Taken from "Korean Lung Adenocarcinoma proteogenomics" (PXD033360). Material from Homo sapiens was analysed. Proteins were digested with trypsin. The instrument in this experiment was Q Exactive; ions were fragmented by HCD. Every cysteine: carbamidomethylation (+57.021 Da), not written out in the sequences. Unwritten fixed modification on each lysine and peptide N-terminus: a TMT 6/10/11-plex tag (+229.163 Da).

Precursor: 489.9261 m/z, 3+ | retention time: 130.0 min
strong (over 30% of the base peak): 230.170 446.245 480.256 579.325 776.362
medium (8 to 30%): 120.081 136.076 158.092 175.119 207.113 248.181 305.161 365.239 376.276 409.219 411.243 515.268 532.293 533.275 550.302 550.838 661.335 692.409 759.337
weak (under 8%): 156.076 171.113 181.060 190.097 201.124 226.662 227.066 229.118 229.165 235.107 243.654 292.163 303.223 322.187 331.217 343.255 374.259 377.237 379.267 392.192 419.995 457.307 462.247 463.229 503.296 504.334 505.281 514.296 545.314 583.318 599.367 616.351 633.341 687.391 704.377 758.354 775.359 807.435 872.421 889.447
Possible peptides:
1) TDSQDLVASFR	99%
Modified residues: only the fixed ones; Molecular formula: C60[13C]4H103N16[15N]O22; Calculated mass: 1466.7568 Da; Explained intensity: 72%; Bond coverage: 10 of 10; From protein: Retinoblastoma-binding protein 5 (RBBP5, Q15291); Protein positions: 180-190; Observed mass: 1466.756 Da; Stretches of unproven order: none
Matched peaks: 175.12 y1 | 322.19 y2 | 409.22 y3 | 480.26 y4 | 579.33 y5 | 692.41 y6 | 807.44 y7 | 331.22 b1 | 446.25 b2 | 533.28 b3 | 661.34 b4 | 776.36 b5 | 889.45 b6 | 158.09 y1-NH3 | 305.16 y2-NH3 | 392.19 y3-NH3 | 462.25 y4-H2O | 463.23 y4-NH3 | 515.27 b3-H2O | 758.35 b5-H2O | 759.34 b5-NH3 | 872.42 b6-NH3 | 303.22 a1 | 505.28 a3 | 633.34 a4 | 171.11 int. VA | 201.12 int. DL-CO | 207.11 int. SF-CO | 229.12 int. DL | 235.11 int. SF | 120.08 Imm-F | 230.17 cleaved tag